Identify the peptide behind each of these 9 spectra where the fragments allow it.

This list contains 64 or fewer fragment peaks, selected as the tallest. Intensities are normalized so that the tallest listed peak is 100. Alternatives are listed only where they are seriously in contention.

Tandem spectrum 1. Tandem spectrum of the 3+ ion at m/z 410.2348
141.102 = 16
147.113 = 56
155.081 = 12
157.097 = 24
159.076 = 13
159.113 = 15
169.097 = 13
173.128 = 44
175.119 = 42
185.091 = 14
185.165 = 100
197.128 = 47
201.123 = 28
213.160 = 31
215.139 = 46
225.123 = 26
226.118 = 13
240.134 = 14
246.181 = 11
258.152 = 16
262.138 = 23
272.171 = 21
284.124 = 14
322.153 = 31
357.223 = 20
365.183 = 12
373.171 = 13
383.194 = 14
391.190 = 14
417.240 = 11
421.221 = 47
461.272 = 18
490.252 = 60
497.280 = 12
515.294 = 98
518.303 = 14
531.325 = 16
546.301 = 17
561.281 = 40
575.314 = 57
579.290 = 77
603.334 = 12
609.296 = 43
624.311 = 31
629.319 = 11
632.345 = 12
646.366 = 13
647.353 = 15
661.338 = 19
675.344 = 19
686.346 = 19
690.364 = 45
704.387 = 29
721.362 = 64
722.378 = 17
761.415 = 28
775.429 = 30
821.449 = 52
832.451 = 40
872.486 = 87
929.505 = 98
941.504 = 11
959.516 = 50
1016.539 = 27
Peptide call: (+57.02)-VLSPADKTNVK
ID confidence: 50%
Also possible: VLSPADK(+57.02)TNVK (20%); VLSPAD(+57.02)KTNVK (5%)
Fragment annotation for the first candidate:
147.113: y(1)
157.097: b(1)
246.181: y(2)
461.272: y(4)
704.387: y(6)
775.429: y(7)
872.486: y(8)
941.504: y(9)-H2O
959.516: y(9)

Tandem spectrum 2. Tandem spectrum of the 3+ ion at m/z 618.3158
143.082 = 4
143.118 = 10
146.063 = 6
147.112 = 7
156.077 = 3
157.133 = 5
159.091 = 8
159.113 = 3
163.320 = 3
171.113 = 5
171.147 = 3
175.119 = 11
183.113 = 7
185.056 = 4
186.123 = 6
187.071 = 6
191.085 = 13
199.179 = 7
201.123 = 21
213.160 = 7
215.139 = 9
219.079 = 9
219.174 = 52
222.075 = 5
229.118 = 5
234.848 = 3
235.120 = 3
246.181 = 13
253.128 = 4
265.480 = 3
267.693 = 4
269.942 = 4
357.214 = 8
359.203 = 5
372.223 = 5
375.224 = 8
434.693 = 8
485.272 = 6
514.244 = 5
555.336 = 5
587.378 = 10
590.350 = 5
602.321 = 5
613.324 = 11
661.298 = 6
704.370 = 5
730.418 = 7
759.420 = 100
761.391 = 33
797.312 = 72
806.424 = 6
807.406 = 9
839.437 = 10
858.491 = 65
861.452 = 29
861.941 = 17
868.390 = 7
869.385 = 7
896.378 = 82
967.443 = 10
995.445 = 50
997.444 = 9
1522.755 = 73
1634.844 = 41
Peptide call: MSINAEEVVVGDLVEVK and a sodium ion in place of a proton (+21.982 Da), position not fixed by the fragments
ID confidence: 90%
Also possible: none close
Taxon: Homo sapiens
Fragment annotation:
147.112: y(1)
183.113: internal-SI-H2O
191.085: a(2)
201.123: internal-SI
213.160: internal-LV
219.079: b(2)
229.118: internal-EV
246.181: y(2)
357.214: y(3)-H2O
375.224: y(3)
587.378: y(5)
704.370: y(13)²⁺
759.420: y(7)
761.391: y(14)²⁺
797.312: b(7)
858.491: y(8)
861.452: y(16)²⁺
896.378: b(8)
995.445: b(9)
1634.844: y(15)

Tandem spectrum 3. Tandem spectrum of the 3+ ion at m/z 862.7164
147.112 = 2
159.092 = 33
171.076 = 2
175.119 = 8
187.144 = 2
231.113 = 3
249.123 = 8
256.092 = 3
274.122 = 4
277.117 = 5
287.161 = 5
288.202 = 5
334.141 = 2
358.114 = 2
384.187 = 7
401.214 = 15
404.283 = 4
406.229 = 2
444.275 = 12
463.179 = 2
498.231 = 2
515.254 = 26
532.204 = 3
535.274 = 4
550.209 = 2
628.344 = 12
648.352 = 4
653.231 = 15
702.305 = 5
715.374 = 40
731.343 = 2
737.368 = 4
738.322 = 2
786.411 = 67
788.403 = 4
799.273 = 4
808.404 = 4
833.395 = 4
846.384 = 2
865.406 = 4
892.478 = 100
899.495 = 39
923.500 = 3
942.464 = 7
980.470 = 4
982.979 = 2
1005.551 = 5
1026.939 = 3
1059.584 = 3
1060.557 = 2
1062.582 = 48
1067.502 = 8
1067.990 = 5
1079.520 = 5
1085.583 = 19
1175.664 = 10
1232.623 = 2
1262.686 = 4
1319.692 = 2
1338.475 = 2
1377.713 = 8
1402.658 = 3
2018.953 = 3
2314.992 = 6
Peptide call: (+57.02)-GTC(+57.02)NYYSNSYSFWLASLNPER
ID confidence: 70%
Also possible: none close
Fragment annotation:
159.092: immonium W
175.119: y(1)
249.123: y(4)-H2O²⁺
358.114: b(3)-H2O
384.187: y(3)-NH3
401.214: y(3)
498.231: y(4)-NH3
515.254: y(4)
628.344: y(5)
653.231: b(5)
715.374: y(6)
786.411: y(7)
799.273: b(6)-NH3
833.395: y(14)-H2O²⁺
899.495: y(8)
1085.583: y(9)
1232.623: y(10)
1319.692: y(11)

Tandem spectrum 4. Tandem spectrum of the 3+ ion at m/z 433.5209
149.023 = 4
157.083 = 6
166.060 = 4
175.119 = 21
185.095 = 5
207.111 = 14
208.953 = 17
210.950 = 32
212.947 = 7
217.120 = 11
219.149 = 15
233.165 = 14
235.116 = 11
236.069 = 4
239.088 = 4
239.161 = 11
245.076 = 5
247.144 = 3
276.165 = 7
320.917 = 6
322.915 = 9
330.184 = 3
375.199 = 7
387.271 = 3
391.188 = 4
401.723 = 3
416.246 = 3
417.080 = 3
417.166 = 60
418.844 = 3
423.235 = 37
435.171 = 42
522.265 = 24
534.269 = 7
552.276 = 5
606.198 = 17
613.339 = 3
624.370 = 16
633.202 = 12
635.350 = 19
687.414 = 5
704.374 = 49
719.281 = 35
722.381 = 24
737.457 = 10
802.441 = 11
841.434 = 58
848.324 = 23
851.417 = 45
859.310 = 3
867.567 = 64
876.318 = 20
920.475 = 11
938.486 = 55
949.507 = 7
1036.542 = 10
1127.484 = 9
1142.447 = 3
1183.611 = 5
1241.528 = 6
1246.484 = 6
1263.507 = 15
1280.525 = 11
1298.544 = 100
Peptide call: GNFNYIEFTR, carrying a calcium ion in place of two protons (+37.947 Da) at an undetermined site
ID confidence: 30%
Also possible: none close
Fragment annotation:
175.119: y(1)
276.165: y(2)
423.235: y(3)
848.324: a(7)
876.318: b(7)
1127.484: y(8)
1241.528: y(9)
1298.544: precursor

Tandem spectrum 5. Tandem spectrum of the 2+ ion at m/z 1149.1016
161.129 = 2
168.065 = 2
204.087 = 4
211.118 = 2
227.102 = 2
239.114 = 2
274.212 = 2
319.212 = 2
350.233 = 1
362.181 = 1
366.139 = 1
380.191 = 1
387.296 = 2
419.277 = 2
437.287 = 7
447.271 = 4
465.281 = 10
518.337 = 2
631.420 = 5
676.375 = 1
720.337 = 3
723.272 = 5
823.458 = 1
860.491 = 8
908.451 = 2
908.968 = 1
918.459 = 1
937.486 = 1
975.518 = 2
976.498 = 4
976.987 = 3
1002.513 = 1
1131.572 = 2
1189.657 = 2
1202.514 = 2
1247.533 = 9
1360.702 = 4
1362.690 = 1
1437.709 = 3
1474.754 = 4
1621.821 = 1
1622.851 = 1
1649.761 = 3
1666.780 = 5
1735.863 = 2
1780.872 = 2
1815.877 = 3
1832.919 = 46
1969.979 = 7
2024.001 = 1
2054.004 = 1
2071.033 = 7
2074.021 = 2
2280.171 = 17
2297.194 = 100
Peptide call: no reliable match

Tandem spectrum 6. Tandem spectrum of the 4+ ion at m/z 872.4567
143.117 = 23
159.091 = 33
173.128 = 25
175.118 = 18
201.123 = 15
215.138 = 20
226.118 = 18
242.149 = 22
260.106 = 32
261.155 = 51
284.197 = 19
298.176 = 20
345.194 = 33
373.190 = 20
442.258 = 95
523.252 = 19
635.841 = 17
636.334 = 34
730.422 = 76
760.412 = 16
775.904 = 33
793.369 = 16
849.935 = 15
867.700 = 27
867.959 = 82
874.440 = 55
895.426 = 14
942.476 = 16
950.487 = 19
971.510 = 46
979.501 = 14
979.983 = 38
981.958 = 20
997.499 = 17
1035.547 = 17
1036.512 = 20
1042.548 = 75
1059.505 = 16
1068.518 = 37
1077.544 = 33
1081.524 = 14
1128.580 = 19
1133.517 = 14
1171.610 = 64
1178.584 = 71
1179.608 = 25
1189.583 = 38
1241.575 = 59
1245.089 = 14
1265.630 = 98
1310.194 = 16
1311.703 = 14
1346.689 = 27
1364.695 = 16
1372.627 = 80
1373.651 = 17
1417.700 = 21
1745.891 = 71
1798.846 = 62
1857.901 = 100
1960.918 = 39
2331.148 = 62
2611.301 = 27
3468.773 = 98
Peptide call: LRPLSYPQTDVFLVC(+57.02)FSVVSPSSFENVKEK(+14.02)
ID confidence: 20%
Also possible: LRPLSYPQTDVFLVC(+57.02)FSVVSPSSFENVK(+14.02)EK (10%)
Fragment annotation for the first candidate:
143.117: y(1)-H2O
175.118: b(3)-H2O²⁺
201.123: y(3)-NH3²⁺
298.176: internal-PLS
373.190: internal-LVC(+57.02)
635.841: b(11)²⁺
730.422: b(6)
760.412: y(6)
775.904: y(14)²⁺
867.959: precursor-H2O⁴⁺
1171.610: b(10)
1178.584: y(10)
1265.630: y(11)
1346.689: y(12)-H2O
1364.695: y(12)
1857.901: y(16)

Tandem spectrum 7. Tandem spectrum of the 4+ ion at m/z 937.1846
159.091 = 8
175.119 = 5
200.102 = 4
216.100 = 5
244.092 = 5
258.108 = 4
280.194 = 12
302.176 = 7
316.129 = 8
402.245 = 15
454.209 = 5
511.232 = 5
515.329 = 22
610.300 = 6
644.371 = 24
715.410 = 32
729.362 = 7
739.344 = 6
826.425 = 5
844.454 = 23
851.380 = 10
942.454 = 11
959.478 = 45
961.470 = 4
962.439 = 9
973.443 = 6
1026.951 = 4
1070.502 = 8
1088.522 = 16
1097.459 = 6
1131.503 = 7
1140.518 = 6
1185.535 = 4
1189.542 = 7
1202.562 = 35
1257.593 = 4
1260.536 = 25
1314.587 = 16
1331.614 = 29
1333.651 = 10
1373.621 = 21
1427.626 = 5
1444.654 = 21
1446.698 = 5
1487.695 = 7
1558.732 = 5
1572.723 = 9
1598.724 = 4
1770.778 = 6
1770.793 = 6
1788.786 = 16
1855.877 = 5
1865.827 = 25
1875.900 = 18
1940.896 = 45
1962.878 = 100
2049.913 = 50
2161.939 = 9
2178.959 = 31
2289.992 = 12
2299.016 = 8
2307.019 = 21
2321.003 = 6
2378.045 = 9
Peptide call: WEDTVEKDQELAQESPP(+15.99)GMAGVENEDEAELNLR at M+1
ID confidence: 75%
Also possible: WEDTVEKDQELAQESPPGM(+15.99)AGVENEDEAELNLR at M+1 (10%); WEDTVEKDQELAQESP(+15.99)PGMAGVENEDEAELNLR at M+1 (5%)
Taxon: Homo sapiens
Fragment annotation for the first candidate:
159.091: immonium W
175.119: y(1)
200.102: internal-AQ
244.092: internal-DQ
258.108: internal-QE
316.129: b(2)
402.245: y(3)
515.329: y(4)
644.371: y(5)
715.410: y(6)
844.454: y(7)
851.380: b(14)²⁺
942.454: y(8)-NH3
959.478: y(8)
1070.502: y(9)-H2O
1088.522: y(9)
1131.503: b(9)
1185.535: y(10)-NH3
1202.562: y(10)
1260.536: b(10)
1314.587: y(11)-NH3
1331.614: y(11)
1373.621: b(11)
1427.626: b(12)-NH3
1444.654: b(12)
1487.695: y(13)
1558.732: y(14)
1572.723: b(13)
1598.724: y(29)-NH3²⁺
1770.778: b(15)-H2O
1770.793: y(32)-H2O²⁺
1788.786: b(15)

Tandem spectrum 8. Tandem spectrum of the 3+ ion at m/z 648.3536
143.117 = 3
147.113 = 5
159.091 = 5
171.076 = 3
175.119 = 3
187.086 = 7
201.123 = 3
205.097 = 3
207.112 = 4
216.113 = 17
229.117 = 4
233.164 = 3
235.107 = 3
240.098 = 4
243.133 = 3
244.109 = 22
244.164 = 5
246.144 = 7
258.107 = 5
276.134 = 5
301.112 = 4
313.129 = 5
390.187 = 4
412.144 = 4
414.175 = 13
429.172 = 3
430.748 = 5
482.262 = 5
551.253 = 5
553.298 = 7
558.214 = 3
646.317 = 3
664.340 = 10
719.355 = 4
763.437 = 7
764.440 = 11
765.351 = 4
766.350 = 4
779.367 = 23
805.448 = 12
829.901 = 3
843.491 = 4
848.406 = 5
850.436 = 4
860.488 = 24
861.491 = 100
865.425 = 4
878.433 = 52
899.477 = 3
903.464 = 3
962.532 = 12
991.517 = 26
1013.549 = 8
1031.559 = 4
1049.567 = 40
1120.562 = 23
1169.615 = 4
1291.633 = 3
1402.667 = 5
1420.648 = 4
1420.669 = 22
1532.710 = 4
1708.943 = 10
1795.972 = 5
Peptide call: unassigned

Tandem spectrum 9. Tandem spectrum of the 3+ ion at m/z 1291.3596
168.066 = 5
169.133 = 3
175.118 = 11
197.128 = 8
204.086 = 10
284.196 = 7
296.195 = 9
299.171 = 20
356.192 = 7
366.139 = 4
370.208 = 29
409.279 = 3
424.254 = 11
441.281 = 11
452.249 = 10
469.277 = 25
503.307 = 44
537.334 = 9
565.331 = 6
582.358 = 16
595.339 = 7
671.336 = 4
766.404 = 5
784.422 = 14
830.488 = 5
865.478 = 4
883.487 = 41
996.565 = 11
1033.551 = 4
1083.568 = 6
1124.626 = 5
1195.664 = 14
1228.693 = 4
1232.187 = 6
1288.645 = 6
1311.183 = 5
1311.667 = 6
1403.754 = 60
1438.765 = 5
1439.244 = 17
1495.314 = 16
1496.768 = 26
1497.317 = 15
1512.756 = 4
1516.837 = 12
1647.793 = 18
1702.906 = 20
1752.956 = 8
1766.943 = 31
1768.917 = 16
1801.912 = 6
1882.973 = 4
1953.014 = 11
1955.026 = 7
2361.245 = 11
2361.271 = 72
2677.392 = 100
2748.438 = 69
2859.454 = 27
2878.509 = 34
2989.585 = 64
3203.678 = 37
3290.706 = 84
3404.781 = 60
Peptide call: LGQAVLSDVLQAGC(+57.02)VPVVIADSYILPFSEVLDWK(+14.02)R
ID confidence: 85%
Also possible: none close
Error: -0.6 ppm | Bonds covered: 19 of 34 | Taxon: Homo sapiens | Residues the ladder does not order: L1-Q3, G13-V15, P16-V18, A20-D21, S22-Y23, L25-E29, V30-D32, W33-K34
Fragment annotation:
169.133: internal-VP-CO
175.118: y(1)
197.128: internal-VP
284.196: internal-AVL
296.195: internal-VPV
299.171: b(3)
356.192: internal-GQAV
370.208: b(4)
409.279: internal-PVVI
441.281: a(5)
452.249: b(5)-NH3
469.277: b(5)
503.307: y(3)
565.331: b(6)-NH3
582.358: b(6)
766.404: b(8)-H2O
784.422: b(8)
830.488: y(6)
865.478: b(9)-H2O
883.487: b(9)
996.565: b(10)
1033.551: y(17)²⁺
1124.626: b(11)
1195.664: b(12)
1403.754: y(11)
1438.765: y(25)²⁺
1516.837: y(12)
1766.943: y(14)
1953.014: y(16)
2361.271: y(20)
2677.392: y(23)
2748.438: y(24)
2859.454: y(25)-NH3
2989.585: y(26)
3203.678: y(28)
3290.706: y(29)

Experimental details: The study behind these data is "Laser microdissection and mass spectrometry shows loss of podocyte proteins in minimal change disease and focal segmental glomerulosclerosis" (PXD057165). The sample originates from Homo sapiens. Observational proteomic study comparing podocyte proteins in laser-microdissected glomeruli from kidney biopsies of adults with minimal change disease and primary focal segmental glomerulosclerosis against membranous nephropathy (proteinuric control) and time-zero kidney transplant biopsies (nonproteinuric control). Each case was processed and analysed separately by label-free LC-MS/MS. The sample: material: kidney glomeruli (laser-microdissected, FFPE biopsy); clinical group: membranous nephropathy. Enzyme used for proteolysis: trypsin. Spectrometer: Q Exactive.